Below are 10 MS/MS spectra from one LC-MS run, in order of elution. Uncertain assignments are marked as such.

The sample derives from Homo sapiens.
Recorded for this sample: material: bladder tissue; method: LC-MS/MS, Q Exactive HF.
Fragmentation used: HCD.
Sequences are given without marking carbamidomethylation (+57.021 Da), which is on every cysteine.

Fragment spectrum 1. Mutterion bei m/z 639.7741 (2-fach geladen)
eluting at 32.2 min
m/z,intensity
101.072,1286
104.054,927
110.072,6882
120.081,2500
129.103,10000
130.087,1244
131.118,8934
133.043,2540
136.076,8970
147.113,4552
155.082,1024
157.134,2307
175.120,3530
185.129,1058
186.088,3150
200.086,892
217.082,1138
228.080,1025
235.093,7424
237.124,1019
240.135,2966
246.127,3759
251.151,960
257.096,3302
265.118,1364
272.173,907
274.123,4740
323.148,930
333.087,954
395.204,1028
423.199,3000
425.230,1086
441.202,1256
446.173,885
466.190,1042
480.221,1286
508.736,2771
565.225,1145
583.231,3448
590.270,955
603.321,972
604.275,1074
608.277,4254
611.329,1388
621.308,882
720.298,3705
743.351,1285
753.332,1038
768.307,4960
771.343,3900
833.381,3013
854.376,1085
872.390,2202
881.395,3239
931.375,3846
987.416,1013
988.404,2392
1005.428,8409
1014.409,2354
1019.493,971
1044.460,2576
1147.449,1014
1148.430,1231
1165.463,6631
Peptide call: ICGDIHGQYTD (99%)
Explained intensity: 55%
Annotated peaks: 136.076 imm Y; 1005.428 y9; 235.093 y2; 110.072 imm H; 1165.463 y10; 274.123 b2; 931.375 y8-NH3; 246.127 a2; 720.298 y6; 583.231 y5; 881.395 b8; 186.088 int. GQ; 833.381 y7; 423.199 int. GDIH; 1044.460 b9; 133.043 imm C(cam); 988.404 y9-NH3; 265.118 int. YT; 101.072 imm Q; 441.202 b8 2+; 1148.430 y10-NH3; 565.225 y5-H2O; 217.082 y2-H2O; 466.190 y8-NH3 2+; 753.332 b7; 237.124 int. YT-CO; 1147.449 y10-H2O; 987.416 y9-H2O; 251.151 int. IH; 333.087 int. CGD; 323.148 int. HGQ; 446.173 b4

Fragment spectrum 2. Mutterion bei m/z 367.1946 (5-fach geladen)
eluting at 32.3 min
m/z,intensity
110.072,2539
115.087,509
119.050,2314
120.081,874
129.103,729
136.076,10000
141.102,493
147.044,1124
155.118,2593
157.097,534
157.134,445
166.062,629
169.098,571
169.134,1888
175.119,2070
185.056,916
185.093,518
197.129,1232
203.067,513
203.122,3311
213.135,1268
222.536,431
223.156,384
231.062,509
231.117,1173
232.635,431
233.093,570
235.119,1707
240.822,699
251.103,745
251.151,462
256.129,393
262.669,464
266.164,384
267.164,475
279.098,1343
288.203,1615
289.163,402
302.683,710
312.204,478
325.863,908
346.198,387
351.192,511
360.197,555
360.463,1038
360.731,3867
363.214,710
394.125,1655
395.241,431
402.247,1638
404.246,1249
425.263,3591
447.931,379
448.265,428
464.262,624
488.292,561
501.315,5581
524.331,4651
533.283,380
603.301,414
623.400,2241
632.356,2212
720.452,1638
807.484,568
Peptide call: YDDPHKTPASPVVHIR (99%)
Explained intensity: 69%
Annotated peaks: 136.076 imm Y; 524.331 y4; 360.731 y6 2+; 425.263 y3; 110.072 imm H; 623.400 y5; 632.356 int. PHKTPA; 175.119 y1; 169.134 int. PV-CO; 235.119 int. PH; 394.125 b3; 402.247 y11 3+; 720.452 y6; 288.203 y2; 279.098 b2; 213.135 y3 2+; 404.246 y7 2+; 197.129 int. PV; 325.863 y9 3+; 251.103 a2; 363.214 int. PHK; 240.822 y6 3+; 464.262 int. PHKT; 169.098 int. PA; 807.484 y7; 488.292 y9 2+; 157.097 int. SP-CO; 185.093 int. SP; 203.067 int. DD-CO; 231.062 int. DD; 141.102 int. PA-CO; 312.204 y5 2+; 262.669 y4 2+; 251.151 int. HI; 395.241 y7-H2O 2+; 448.265 y12 3+ isotope; 256.129 int. PAS; 223.156 int. HI-CO; 266.164 int. HK; 447.931 y12 3+

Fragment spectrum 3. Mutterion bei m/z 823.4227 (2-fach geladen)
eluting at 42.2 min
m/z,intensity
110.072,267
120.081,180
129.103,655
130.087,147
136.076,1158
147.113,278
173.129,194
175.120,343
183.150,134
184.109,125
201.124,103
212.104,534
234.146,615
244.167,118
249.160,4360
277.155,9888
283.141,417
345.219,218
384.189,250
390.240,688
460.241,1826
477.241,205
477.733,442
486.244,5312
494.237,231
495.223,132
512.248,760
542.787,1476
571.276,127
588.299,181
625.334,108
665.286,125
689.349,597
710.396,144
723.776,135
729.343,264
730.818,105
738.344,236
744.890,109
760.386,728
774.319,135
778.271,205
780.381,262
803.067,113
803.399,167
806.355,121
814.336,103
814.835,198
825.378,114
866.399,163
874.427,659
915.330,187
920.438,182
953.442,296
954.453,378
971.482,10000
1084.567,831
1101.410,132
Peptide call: (ac)-DKYLIPNATQPESK (95%)
Explained intensity: 89%
Annotated peaks: 971.482 y9; 277.155 int. YL; 486.244 y9 2+; 249.160 int. YL-CO; 460.241 y4; 542.787 y10 2+; 136.076 imm Y; 1084.567 y10; 512.248 int. PNATQ; 760.386 y7; 390.240 int. YLI; 874.427 y8; 129.103 y1-H2O; 234.146 y2; 689.349 y6; 212.104 int. PN; 477.733 y9-NH3 2+; 283.141 int. PNA; 954.453 y9-NH3; 147.113 y1; 384.189 int. PNAT; 477.241 y9-H2O 2+; 588.299 y5; 130.087 y1-NH3; 571.276 y5-NH3; 184.109 int. PN-CO

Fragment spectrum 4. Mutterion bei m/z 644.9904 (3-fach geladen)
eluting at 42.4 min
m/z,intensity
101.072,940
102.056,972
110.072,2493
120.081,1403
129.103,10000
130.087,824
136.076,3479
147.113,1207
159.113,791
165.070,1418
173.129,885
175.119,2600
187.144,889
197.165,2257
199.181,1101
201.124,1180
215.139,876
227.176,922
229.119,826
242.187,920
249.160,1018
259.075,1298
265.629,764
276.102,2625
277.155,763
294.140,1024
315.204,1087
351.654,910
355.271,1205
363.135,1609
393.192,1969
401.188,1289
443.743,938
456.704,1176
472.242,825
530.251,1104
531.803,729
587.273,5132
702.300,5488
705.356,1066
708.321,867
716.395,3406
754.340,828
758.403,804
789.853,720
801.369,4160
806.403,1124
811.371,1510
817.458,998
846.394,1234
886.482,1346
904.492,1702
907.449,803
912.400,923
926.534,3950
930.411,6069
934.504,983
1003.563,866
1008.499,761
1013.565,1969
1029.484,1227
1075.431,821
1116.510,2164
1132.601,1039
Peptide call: KILYNGQSVEVDGHSMR (99%)
Explained intensity: 57%
Annotated peaks: 930.411 y8; 702.300 y6; 587.273 y5; 801.369 y7; 136.076 imm Y; 175.119 y1; 110.072 imm H; 1116.510 y10; 393.192 y3; 904.492 b8; 886.482 b8-H2O; 401.188 y7 2+; 846.394 y15 2+; 1029.484 y9; 355.271 b3; 201.124 int. VE-CO; 456.704 y8-H2O 2+; 530.251 y4; 199.181 int. IL-CO; 1132.601 b10; 294.140 y5 2+; 249.160 int. LY-CO; 817.458 b7; 102.056 imm E; 101.072 imm Q; 443.743 b8-H2O 2+; 912.400 y8-H2O; 227.176 int. IL; 242.187 b2; 351.654 y6 2+; 708.321 y13 2+; 1003.563 b9; 229.119 int. VE; 265.629 y4 2+; 277.155 int. LY; 789.853 y14 2+
Probably mixed in: M(ox)QSPIPLTETR [z=2] - 276.102 b2; 363.135 b3; 716.395 y6; 926.534 y8; 1013.565 y9

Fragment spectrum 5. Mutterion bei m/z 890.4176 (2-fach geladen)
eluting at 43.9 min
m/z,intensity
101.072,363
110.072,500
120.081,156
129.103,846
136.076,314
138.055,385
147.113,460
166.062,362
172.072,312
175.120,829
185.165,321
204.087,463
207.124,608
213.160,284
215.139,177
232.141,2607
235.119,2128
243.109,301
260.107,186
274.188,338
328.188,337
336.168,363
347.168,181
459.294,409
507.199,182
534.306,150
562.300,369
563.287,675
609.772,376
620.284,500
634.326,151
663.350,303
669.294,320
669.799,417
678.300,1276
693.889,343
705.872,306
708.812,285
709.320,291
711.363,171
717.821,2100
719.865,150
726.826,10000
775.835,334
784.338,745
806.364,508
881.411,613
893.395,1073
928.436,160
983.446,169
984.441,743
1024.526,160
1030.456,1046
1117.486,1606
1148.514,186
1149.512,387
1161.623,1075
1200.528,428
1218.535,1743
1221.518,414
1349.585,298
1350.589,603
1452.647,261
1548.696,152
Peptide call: VLDPHTSHSWLCDGR (99%)
Explained intensity: 74%
Annotated peaks: 726.826 y12 2+; 232.141 y2; 235.119 int. PH; 717.821 y12-H2O 2+; 1218.535 y10; 1117.486 y9; 678.300 y11 2+; 893.395 y7; 1030.456 y8; 175.120 y1; 784.338 y13 2+; 881.411 parent-H2O 2+; 207.124 int. PH-CO; 806.364 y6; 110.072 imm H; 620.284 y5; 1200.528 y10-H2O; 669.799 y11-H2O 2+ isotope; 609.772 y10 2+; 562.300 b5; 336.168 int. PHT; 328.188 b3; 775.835 y13-NH3 2+; 185.165 a2; 669.294 y11-H2O 2+; 663.350 b6; 213.160 b2; 1452.647 y12; 507.199 y4; 347.168 y3; 1548.696 b13; 534.306 a5

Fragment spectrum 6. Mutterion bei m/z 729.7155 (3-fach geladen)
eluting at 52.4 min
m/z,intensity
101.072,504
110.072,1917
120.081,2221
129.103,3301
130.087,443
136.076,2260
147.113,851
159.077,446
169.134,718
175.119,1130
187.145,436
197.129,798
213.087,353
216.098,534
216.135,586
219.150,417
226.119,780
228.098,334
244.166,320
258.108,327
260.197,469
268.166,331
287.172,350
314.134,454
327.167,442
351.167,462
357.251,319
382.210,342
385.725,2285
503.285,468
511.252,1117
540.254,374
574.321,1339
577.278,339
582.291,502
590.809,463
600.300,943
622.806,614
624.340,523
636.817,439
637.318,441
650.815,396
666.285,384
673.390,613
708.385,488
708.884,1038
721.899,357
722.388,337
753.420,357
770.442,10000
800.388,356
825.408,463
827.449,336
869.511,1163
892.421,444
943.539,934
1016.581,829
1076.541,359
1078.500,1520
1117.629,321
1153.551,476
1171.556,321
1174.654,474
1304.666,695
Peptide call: ASKPDTPQTSGTFVPVANELK (99%)
Explained intensity: 67%
Annotated peaks: 770.442 y7; 129.103 y1-H2O; 385.725 y7 2+; 120.081 imm F; 574.321 y5; 869.511 y8; 511.252 int. PVANE; 600.300 b6; 147.113 y1; 1016.581 y9; 197.129 int. VP; 226.119 int. PQ; 169.134 int. VP-CO; 673.390 y6; 216.135 int. SK; 624.340 int. PVANEL; 101.072 imm Q; 582.291 b6-H2O; 1153.551 b12-H2O; 1174.654 y11; 260.197 y2; 503.285 y4; 825.408 b8; 314.134 int. PDT; 159.077 b2; 130.087 y1-NH3; 327.167 int. TPQ; 650.815 b13-H2O 2+; 753.420 y7-NH3; 213.087 int. PD; 287.172 b3; 382.210 int. PVAN; 577.278 b12-H2O 2+; 268.166 int. PVA; 1171.556 b12; 1117.629 y10

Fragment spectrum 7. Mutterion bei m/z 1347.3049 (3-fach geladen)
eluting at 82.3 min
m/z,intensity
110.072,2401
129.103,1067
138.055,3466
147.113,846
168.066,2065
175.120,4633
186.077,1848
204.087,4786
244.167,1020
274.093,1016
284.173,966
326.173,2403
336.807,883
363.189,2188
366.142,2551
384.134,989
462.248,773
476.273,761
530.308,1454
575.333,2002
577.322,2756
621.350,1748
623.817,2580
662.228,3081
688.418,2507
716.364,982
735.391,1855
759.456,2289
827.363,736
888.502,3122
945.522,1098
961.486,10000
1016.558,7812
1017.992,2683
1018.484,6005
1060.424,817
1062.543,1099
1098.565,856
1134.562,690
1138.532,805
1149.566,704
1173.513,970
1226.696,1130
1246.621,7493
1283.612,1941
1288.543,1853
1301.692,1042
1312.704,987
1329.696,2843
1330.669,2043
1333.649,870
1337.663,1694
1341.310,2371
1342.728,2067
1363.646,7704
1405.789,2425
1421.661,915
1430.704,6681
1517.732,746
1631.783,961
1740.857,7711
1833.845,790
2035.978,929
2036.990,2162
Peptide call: PNLHLLAEGAPIDWGEEYSNSGGGGSPSPSTPESATLSEK with an M+1 precursor (90%)
Explained intensity: 46%
Annotated peaks: 961.486 y9; 1016.558 b10; 1246.621 y12; 1430.704 y14; 888.502 b8; 577.322 y5; 623.817 y12 2+; 688.418 b6; 326.173 int. PID; 110.072 imm H; 1341.310 parent-NH3 3+; 759.456 b7; 363.189 y3; 575.333 b5; 735.391 y7; 1226.696 b12; 1062.543 y10; 945.522 b9; 129.103 y1-H2O; 1631.783 y17; 1333.649 y13; 147.113 y1; 1138.532 b21-H2O 2+; 462.248 b4; 476.273 y4; 1517.732 y15; 1149.566 y11

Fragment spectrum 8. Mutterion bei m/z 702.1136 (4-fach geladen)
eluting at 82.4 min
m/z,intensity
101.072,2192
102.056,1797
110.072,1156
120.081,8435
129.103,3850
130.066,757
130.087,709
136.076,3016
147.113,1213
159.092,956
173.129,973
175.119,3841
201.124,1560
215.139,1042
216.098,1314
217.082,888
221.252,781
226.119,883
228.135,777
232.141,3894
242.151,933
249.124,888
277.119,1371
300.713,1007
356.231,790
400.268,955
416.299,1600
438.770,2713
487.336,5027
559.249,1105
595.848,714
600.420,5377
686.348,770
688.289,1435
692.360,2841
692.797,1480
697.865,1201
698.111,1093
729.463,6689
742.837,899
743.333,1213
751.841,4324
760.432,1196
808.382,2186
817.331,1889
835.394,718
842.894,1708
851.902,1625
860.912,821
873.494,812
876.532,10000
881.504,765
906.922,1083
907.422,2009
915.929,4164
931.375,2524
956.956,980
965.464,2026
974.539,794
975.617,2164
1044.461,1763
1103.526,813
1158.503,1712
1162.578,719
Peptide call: GRESEEENLNKSEISQVFEIALKR (99%)
Explained intensity: 75%
Annotated peaks: 876.532 y7; 120.081 imm F; 729.463 y6; 600.420 y5; 487.336 y4; 751.841 b13 2+; 915.929 b16 2+; 175.119 y1; 438.770 y7 2+; 931.375 b8; 101.072 imm Q; 808.382 b14 2+; 965.464 b17 2+; 907.422 b16-NH3 2+; 817.331 b7; 102.056 imm E; 1044.461 b9; 1158.503 b10; 842.894 b15-H2O 2+; 851.902 b15 2+; 416.299 y3; 201.124 int. IS; 688.289 b6; 277.119 int. FE; 216.098 int. SQ; 743.333 b13-NH3 2+; 697.865 parent-NH3 4+; 760.432 y13 2+; 559.249 b5; 698.111 parent-NH3 4+ isotope; 906.922 b16-H2O 2+; 300.713 y5 2+; 956.956 b17-NH3 2+; 173.129 int. IS-CO; 742.837 b13-H2O 2+; 217.082 int. ES; 249.124 int. FE-CO; 1103.526 b19 2+; 356.231 y6-H2O 2+; 228.135 int. NL; 881.504 y15 2+; 595.848 y10 2+

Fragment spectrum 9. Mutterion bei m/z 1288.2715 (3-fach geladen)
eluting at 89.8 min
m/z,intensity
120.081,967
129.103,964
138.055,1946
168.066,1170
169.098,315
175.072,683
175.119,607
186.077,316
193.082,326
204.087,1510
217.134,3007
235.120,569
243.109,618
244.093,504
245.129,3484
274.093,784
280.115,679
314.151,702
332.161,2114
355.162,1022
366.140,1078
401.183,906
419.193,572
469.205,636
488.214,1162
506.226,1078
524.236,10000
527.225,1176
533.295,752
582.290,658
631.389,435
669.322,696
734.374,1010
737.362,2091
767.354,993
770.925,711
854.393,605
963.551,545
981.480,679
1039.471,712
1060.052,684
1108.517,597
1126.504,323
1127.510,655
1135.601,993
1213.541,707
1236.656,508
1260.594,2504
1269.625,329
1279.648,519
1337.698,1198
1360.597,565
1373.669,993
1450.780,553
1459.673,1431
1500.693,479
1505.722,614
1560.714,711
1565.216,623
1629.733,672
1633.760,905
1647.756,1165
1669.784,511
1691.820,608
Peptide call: SKYDSSVSGQSSFVTSPAADNIEMLPHYEPIPFSSS with an M+1 precursor (70%); else SKYDSSVSGQSSFVTSPAADN(deam)IEMLPHYEPIPFSSS (15%)
Either deamidation, or the instrument picked a heavier isotope.
Annotated peaks, assuming the first: 524.236 y5; 245.129 int. PF; 217.134 int. PF-CO; 1260.594 y11; 332.161 int. PFS; 737.362 int. PHYEPI; 1459.673 b14; 527.225 int. PHYE; 1647.756 b16; 506.226 y5-H2O; 355.162 int. PAAD; 734.374 y7; 767.354 b7; 1373.669 y12; 120.081 imm F; 1633.760 y14; 1039.471 b10; 1560.714 b15; 1213.541 b12; 314.151 int. PFS-H2O; 175.072 y2-H2O; 280.115 y3; 1629.733 b16-H2O; 582.290 int. PAADNI; 1127.510 b11 isotope; 469.205 int. PAADN; 854.393 b8; 419.193 int. PFSS; 235.120 int. PH; 1360.597 b13; 1669.784 b31 2+; 193.082 y2; 1126.504 b11; 169.098 int. PA

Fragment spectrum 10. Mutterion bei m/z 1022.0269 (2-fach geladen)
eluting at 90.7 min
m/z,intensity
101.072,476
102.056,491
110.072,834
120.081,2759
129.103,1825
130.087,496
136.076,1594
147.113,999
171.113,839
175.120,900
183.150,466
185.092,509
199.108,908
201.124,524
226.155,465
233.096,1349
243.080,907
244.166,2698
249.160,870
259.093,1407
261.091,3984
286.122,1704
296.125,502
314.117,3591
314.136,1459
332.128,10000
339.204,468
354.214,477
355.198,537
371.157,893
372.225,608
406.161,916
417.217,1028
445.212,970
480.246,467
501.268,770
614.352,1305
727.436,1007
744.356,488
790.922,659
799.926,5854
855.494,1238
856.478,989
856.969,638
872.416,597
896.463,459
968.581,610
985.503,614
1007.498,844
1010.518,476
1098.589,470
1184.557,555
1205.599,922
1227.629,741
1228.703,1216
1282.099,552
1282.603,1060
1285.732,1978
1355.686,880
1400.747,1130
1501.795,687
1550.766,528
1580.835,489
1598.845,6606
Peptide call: Q(deam)MALPTDGPYLQILEQPK (99%)
Explained intensity: 70%
Annotated peaks: 332.128 b3; 1598.845 y14; 799.926 y14 2+; 261.091 b2; 314.117 b3-H2O; 244.166 y2; 129.103 y1-H2O; 136.076 imm Y; 314.136 int. PTD; 233.096 a2; 614.352 y5; 855.494 y7; 1228.703 y10; 1400.747 y12; 417.217 a4; 727.436 y6; 147.113 y1; 445.212 b4; 199.108 int. PT; 243.080 b2-H2O; 371.157 int. PTDG; 171.113 int. PT-CO; 501.268 y4; 1501.795 y13; 790.922 y14-H2O 2+; 968.581 y8; 372.225 y3; 355.198 y3-NH3; 296.125 int. PTD-H2O; 130.087 y1-NH3; 102.056 a1; 1580.835 y14-H2O; 354.214 y3-H2O; 101.072 imm Q; 226.155 y2-H2O